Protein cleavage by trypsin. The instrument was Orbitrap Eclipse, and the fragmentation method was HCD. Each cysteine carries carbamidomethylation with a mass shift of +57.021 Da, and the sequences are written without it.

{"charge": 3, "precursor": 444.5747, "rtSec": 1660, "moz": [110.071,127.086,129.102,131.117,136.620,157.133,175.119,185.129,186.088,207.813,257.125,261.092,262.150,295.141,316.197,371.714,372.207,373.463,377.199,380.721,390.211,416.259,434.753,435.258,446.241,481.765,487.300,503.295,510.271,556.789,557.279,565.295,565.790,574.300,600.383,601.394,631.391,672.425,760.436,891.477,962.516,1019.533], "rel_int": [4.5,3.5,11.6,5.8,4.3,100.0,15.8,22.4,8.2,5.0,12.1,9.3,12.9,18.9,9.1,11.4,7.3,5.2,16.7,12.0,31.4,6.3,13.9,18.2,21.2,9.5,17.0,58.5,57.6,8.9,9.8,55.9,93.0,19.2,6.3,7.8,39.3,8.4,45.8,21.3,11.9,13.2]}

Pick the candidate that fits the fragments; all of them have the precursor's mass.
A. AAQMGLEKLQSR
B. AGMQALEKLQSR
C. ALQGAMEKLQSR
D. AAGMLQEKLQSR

ALQGAMEKLQSR, listed as C.

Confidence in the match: 0.99
Annotated peaks: 157.133 is a2 | 565.790 is y10-NH3^2 | 503.295 is y4 | 510.271 is y9^2 | 565.295 is y10-H2O^2 | 760.436 is y6 | 631.391 is y5 | 390.211 is y3 | 185.129 is b2 | 891.477 is y7 | 446.241 is y7^2 | 574.300 is y10^2 | 175.119 is y1 | 1019.533 is y9 | 262.150 is y2 | 257.125 is internal QGA | 380.721 is y6^2 | 962.516 is y8 | 371.714 is y6-H2O^2 | 481.765 is y8^2 | 261.092 is internal ME | 316.197 is y5^2 | 186.088 is internal QG | 372.207 is y6-NH3^2